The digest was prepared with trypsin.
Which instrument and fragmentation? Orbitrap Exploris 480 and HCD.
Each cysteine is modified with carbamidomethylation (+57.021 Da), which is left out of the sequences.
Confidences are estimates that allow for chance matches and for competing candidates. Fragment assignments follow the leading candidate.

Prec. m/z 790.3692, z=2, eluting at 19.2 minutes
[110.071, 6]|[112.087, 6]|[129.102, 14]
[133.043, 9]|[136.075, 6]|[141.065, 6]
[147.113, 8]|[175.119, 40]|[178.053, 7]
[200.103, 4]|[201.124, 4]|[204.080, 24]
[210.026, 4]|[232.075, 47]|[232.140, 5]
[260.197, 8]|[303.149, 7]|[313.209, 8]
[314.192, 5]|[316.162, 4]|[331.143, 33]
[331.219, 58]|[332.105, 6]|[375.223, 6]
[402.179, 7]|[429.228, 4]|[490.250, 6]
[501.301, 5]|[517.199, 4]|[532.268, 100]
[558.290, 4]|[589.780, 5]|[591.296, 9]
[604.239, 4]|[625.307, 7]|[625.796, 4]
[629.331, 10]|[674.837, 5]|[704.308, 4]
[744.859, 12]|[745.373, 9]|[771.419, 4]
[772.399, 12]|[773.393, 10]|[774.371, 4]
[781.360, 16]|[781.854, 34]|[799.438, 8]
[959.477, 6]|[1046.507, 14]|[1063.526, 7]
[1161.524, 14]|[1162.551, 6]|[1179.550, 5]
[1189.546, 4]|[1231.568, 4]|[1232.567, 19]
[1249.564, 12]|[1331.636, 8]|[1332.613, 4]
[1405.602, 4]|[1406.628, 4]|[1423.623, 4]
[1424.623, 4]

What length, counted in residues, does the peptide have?
14 residues long.

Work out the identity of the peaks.
y1 = 175.119; y2 = 331.219; y9 = 1063.526; y9^2 = 532.268; y10^2 = 589.780; y11^2 = 625.307; y12^2 = 674.837; b2 = 232.075; b3 = 331.143; b4 = 402.179; b5 = 517.199; b6 = 604.239; b13 = 1405.602; y2-H2O = 313.209; y2-NH3 = 314.192; y5-NH3 = 629.331; y7-NH3 = 799.438; y8-NH3 = 959.477; y9-NH3 = 1046.507; y10-NH3 = 1161.524; y11-H2O = 1231.568; y11-NH3 = 1232.567; y12-NH3 = 1331.636; a1 = 133.043; a2 = 204.080; a3 = 303.149; precursor-H2O^2 = 781.360; precursor-NH3^2 = 781.854; internal-SI = 201.124; immonium R-NH3 = 112.087

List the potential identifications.
CAVADSCAVSIDRR - almost certain